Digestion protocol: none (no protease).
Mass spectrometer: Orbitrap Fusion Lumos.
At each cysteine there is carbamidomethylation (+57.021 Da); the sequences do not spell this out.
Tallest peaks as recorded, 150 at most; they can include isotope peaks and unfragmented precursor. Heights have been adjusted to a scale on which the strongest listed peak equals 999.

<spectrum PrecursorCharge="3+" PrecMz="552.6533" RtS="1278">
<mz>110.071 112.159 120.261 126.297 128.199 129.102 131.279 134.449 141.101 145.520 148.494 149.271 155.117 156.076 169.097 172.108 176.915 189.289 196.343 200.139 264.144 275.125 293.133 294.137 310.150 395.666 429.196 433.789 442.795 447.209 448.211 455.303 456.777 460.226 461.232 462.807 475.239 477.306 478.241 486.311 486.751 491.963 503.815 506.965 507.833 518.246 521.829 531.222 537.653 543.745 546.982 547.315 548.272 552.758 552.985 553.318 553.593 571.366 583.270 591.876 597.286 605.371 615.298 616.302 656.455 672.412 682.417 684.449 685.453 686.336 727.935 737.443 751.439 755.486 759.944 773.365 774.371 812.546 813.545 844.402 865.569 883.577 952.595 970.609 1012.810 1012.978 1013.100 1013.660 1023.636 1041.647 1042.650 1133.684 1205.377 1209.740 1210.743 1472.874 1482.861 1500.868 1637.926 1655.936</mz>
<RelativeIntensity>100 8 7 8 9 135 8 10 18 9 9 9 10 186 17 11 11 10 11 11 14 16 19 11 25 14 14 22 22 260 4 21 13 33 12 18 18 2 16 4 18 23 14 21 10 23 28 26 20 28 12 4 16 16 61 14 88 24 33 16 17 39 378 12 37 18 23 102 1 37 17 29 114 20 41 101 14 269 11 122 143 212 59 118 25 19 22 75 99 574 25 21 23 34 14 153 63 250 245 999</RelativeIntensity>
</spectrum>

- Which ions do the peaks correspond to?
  [(156.076, "y1"), (293.133, "y2"), (447.209, "y4"), (518.246, "y5"), (615.298, "y6"), (686.336, "y7"), (773.365, "y8"), (844.402, "y9"), (486.751, "y10^2"), (571.366, "b5"), (684.449, "b6"), (812.546, "b7"), (883.577, "b8"), (970.609, "b9"), (1041.647, "b10"), (1209.740, "b12"), (605.371, "b12^2"), (682.417, "b14^2"), (1500.868, "b15"), (275.125, "y2-18"), (429.196, "y4-18"), (478.241, "y10-17^2"), (865.569, "b8-18"), (952.595, "b9-18"), (1023.636, "b10-18"), (1482.861, "b15-18"), (656.455, "a6"), (1013.660, "a10"), (1472.874, "a15"), (546.982, "precursor-17^3"), (1655.936, "precursor"), (141.101, "internal-AP-28"), (169.097, "internal-AP"), (200.139, "internal-KA"), (460.226, "internal-PAPGH"), (110.071, "Imm-H"), (448.211, "y4 isotope"), (461.232, "internal-PAPGH isotope"), (547.315, "precursor-17^3 isotope"), (616.302, "y6 isotope"), (685.453, "b6 isotope"), (774.371, "y8 isotope"), (813.545, "b7 isotope"), (1042.650, "b10 isotope"), (1210.743, "b12 isotope")]

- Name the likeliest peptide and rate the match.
  1) KRSKALKASAPAPGHH, 0.99

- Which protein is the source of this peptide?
  ATP synthase F(0) complex subunit j, mitochondrial (ATP5MJ, P56378, Homo sapiens), residues 43 to 58.

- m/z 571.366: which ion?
  The annotation at m/z 571.366 is b5, which stands for the first 5 residues (KRSKA), charge 1+.

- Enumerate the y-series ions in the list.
  y1, y2, y4, y5, y6, y7, y8, y9 and y10.